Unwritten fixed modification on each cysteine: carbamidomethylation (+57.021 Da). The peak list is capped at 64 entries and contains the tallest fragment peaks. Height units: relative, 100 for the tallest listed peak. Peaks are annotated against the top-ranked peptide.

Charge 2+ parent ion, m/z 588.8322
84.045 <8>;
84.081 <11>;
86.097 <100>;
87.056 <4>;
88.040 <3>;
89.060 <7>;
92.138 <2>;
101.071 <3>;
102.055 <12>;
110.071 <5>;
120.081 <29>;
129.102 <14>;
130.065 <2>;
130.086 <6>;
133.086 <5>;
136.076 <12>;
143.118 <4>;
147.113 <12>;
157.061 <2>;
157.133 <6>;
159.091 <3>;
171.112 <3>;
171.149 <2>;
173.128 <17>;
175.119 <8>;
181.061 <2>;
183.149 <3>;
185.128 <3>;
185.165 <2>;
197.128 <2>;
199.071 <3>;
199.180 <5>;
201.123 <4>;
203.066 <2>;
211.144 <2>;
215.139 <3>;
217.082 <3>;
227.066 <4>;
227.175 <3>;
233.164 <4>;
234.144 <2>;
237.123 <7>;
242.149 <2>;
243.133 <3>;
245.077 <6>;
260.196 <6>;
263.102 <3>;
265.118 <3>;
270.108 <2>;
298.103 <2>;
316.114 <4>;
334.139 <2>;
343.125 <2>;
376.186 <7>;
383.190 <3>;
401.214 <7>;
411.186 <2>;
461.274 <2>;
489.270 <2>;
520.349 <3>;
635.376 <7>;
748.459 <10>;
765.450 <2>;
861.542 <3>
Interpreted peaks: imm(E-H2O) 84.045, imm(K-NH3) 84.081, imm(L/I) 86.097, imm(D) 88.040, a1 102.055, imm(F) 120.081, y1-H2O 129.102, y1-NH3 130.086, y1 147.113, internal AL-CO 157.133, internal AL 185.128, internal LI-CO 199.180, a2 217.082, b2-H2O 227.066, internal LI 227.175, b2 245.077, y2 260.196, internal DF 263.102, b3-H2O 298.103, b3 316.114, internal IDF 376.186, b4-H2O 411.186, internal LIDF 489.270, y4 520.349, y5 635.376, y6 748.459, y7 861.542
Match: EDALIDFLLK
Assignment confidence: 0.99
Close rivals: none close
Elemental formula: C55H89N11O17 | Error: +5.1 ppm | Explained intensity: 65% | Backbone bonds with an ion: 7 of 9 | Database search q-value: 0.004 | Precursor neutral mass: 1175.650 Da | Termini: one end was not made by the enzyme | Stretches of unproven order: E1-D2, F7-L8

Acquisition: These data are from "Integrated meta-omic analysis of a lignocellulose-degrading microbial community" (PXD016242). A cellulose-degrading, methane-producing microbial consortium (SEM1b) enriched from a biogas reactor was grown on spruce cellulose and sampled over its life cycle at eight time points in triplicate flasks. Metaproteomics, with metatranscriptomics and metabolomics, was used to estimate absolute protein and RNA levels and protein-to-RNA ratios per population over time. Recorded for this sample: organism: SEM1b microbial consortium (Ruminiclostridium thermocellum, Coprothermobacter proteolyticus, Methanothermobacter thermautotrophicus and others); material: cells from culture; medium: spruce cellulose medium; time: 23 h. Enzymatic digestion was performed using trypsin. The peptide ions were fragmented by HCD; the mass spectrometer was Q Exactive.